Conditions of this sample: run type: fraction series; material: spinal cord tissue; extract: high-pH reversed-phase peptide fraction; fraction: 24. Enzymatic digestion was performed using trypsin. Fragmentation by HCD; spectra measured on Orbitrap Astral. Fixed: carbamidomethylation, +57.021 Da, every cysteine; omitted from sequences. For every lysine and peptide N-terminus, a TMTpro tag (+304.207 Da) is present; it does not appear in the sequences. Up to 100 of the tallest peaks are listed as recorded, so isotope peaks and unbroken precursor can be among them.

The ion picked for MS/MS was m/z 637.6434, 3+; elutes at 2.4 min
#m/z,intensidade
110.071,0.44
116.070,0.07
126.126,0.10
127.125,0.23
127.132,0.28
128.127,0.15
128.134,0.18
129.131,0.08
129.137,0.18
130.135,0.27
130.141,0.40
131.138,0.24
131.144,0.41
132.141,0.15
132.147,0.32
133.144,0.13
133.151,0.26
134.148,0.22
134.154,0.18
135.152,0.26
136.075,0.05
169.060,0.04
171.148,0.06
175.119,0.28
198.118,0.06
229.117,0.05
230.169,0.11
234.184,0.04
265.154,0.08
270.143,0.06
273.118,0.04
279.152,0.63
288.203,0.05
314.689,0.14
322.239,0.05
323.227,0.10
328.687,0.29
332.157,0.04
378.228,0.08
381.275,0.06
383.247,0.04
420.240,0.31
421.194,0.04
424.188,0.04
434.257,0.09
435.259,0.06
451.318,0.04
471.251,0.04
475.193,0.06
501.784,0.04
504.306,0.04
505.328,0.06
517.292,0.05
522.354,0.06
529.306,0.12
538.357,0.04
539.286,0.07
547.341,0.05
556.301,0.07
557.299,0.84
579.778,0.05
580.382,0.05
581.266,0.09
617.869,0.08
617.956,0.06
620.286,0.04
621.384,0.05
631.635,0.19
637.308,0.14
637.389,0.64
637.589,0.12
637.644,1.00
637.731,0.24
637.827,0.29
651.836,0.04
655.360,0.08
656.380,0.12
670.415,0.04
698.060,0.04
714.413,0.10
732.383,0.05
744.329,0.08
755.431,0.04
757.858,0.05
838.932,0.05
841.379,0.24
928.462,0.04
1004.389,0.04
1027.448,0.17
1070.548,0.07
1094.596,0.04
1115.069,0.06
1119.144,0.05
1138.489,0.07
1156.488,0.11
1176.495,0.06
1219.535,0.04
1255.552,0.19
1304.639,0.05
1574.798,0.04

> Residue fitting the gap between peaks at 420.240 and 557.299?
Observed difference: 137.059. Matching residue: histidine (H). Residue mass: 137.059.

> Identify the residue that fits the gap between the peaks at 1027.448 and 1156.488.
For a gap of 129.040, the match is glutamate (E), with residue mass 129.043.

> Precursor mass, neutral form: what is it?
In daltons, 1909.908, from (m/z − 1.00728) × 3.

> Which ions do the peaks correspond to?
y1 (175.119) | y5 (581.266) | y6 (744.329) | y7 (841.379) | y7(2+) (421.194) | y9 (1027.448) | y10 (1156.488) | y11 (1255.552) | b1 (420.240) | b2 (557.299) | b2(2+) (279.152) | b3(2+) (328.687) | b4 (755.431) | b4(2+) (378.228) | b6(2+) (471.251) | b7 (1070.548) | y2-NH3 (273.118) | y10-H2O (1138.489) | b2-H2O (539.286) | b2-H2O(2+) (270.143) | a2 (529.306) | prec-H2O(3+) (631.635) | prec(3+) (637.644) | int(VE) (229.117) | int(PYA) (332.157) | immonium H (110.071) | immonium Y (136.075) | reporter ion (126.126) | reporter ion (127.125) | reporter ion (127.132) | reporter ion (128.127) | reporter ion (128.134) | reporter ion (129.131) | reporter ion (129.137) | reporter ion (130.135) | reporter ion (130.141) | reporter ion (131.138) | reporter ion (131.144) | reporter ion (132.141) | reporter ion (132.147) | reporter ion (133.144) | reporter ion (133.151) | reporter ion (134.148) | reporter ion (134.154) | reporter ion (135.152)

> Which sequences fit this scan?
DHVVEGEPYAGYDR
Confidence: very high
Other candidates: none

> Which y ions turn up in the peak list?
y1, y5, y6, y7, y9, y10 and y11.

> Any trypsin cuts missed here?
It has none.

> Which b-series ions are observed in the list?
b1, b2, b3, b4, b6 and b7.

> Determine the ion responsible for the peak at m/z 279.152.
m/z 279.152 is labelled b2(2+), which refers to the first 2 residues (DH), charge 2+.